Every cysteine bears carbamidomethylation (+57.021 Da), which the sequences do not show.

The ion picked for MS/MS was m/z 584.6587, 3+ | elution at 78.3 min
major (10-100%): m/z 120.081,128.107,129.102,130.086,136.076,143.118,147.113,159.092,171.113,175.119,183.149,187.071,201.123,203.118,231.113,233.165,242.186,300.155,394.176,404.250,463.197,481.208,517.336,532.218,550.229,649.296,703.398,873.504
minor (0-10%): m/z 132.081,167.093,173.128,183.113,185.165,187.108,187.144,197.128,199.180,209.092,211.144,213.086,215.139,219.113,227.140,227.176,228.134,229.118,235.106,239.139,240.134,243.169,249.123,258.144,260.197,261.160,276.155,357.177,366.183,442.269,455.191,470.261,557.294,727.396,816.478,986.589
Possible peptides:
  [Delta:H(2)C(2)]-FGYSSVVLGLGELKEK (prob. 90%)
Theoretical neutral mass: 1750.9505 Da
Precursor error: +2.1 ppm
Bond coverage: 11 of 15
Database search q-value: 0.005
From protein: Large ribosomal subunit protein uL3 (rplC, Q73PN1)
Taxon: Treponema denticola
Measured neutral mass: 1750.954 Da
Order not fixed by the main ion series: F1-G2, S5-V7, G11-E12
Annotation:
  120.081 imm F
  129.102 y1-H2O
  231.113 b2
  394.176 b3
  136.076 imm Y
  550.229 b5-H2O
  873.504 y8
  703.398 y6
  147.113 y1
  481.208 b4
  649.296 b6-H2O
  130.086 y1-NH3
  203.118 a2
  404.250 y3
  242.186 internal LK
  187.071 internal GE
  300.155 internal LGE
  171.113 internal LG
  143.118 internal LG-CO
  517.336 y4
  463.197 b4-H2O
  357.177 internal GLGE
  258.144 y2-H2O
  276.155 y2
  986.589 y9
  816.478 y7
  228.134 internal GLG
  366.183 a3
  187.108 internal SV

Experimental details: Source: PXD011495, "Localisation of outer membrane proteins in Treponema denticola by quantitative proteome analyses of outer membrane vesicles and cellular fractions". The sample was obtained from Treponema denticola ATCC 35405. Conditions of this sample: strain: ATCC 35405. Proteolysis: trypsin. Spectra were acquired on Q Exactive.